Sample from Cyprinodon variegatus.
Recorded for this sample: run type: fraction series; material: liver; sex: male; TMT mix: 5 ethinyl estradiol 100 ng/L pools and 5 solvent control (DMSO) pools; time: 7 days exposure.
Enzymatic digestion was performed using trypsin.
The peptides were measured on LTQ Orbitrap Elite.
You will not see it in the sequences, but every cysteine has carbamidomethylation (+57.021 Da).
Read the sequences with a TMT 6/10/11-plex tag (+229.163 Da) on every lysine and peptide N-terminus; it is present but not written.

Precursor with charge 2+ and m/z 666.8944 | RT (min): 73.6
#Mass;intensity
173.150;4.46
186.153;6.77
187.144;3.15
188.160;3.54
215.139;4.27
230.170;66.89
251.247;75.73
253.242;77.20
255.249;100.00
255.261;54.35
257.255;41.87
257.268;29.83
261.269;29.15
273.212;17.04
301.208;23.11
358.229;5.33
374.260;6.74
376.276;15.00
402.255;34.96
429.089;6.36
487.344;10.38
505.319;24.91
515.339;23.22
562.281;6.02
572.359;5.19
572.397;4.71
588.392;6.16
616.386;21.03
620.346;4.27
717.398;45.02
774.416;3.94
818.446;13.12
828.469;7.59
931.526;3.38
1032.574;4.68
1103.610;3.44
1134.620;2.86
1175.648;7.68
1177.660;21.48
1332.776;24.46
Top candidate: ATITPDEK (99%)
Modified residues: only the fixed ones | Monoisotopic mass: 1331.7702 Da | Error: +3.0 ppm | Backbone bonds with an ion: 7 of 7 | Taxon: Cyprinodon variegatus
Peak annotations: tag ion = 230.17, a1 = 273.21, b1 = 301.21, a2 = 374.26, y1 = 376.28, b2 = 402.26, a3 = 487.34, y2 = 505.32, b3 = 515.34, a4 = 588.39, b4 = 616.39, y3 = 620.35, y4 = 717.40, y5 = 818.45, b6 = 828.47, y6 = 931.53, y7 = 1032.57, precursor = 1332.78